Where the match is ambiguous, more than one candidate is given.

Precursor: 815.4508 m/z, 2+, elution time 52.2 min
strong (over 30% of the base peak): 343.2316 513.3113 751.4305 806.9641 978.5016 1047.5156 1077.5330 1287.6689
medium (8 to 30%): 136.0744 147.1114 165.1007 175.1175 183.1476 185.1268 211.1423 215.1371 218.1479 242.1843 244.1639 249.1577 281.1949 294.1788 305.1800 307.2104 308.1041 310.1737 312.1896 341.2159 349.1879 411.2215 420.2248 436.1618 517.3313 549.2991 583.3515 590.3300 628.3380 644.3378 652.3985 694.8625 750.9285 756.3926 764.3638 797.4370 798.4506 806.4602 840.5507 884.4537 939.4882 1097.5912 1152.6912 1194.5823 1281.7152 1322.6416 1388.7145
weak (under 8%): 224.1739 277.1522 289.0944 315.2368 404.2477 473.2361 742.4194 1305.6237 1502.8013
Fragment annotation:
136.0744: immonium Y
147.1114: y1
218.1479: y2
224.1739: b2-H2O
242.1843: b2
310.1737: int. P[Oxidation]IT[Dehydrated]
315.2368: a3
343.2316: b3
349.1879: y3
411.2215: int. TP[Oxidation]IT[Dehydrated]
420.2248: y4
473.2361: int. P[Oxidation]IT[Dehydrated]Y
549.2991: b10²⁺
590.3300: y6
644.3378: y12²⁺
652.3985: b6
694.8625: y13²⁺
978.5016: y9
1097.5912: b10
1281.7152: b12
1287.6689: y12
1388.7145: y13
Interpretation: KLTP[Oxidation]IT[Dehydrated]YPQGLAMAK [40%]
Observed mass: 1628.887 Da

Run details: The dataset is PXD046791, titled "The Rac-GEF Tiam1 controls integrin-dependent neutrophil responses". Species: Mus musculus. The digest was prepared with trypsin. Data were collected with HCD fragmentation on Orbitrap Fusion Lumos.